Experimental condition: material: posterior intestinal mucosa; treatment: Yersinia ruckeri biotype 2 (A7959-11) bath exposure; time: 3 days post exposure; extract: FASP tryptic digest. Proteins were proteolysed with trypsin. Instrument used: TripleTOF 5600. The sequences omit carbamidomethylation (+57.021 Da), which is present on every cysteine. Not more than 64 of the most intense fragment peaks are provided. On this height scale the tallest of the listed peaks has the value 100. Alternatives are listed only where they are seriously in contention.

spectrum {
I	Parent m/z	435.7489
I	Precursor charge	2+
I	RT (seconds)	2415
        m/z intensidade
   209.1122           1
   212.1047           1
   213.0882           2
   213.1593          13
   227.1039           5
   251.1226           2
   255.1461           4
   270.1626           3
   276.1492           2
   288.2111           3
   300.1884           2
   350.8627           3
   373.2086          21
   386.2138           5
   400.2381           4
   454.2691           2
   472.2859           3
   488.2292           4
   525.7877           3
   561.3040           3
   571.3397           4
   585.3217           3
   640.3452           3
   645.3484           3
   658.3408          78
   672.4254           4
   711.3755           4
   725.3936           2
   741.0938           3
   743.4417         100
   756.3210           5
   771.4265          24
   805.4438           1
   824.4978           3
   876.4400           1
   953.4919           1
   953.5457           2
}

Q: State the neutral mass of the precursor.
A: (m/z − 1.00728) × 2 = 869.483 Da.

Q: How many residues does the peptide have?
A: Residues: 8.

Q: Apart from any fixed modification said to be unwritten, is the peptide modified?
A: Negative.

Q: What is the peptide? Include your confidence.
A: VLGLDPEK [very likely]

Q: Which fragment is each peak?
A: 373.2086 is y3, 488.2292 is y4, 658.3408 is y6, 771.4265 is y7, 386.2138 is y7^2, 213.1593 is b2, 213.0882 is int DP, 227.1039 is int PE

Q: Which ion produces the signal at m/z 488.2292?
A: The m/z 488.2292 peak is y4, meaning the last 4 residues (DPEK), charge 1+.

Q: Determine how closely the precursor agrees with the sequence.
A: -3.0 ppm, based on a calculated m/z of 435.7502.

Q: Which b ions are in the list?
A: b2.

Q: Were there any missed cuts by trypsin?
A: Missed cleavages: none.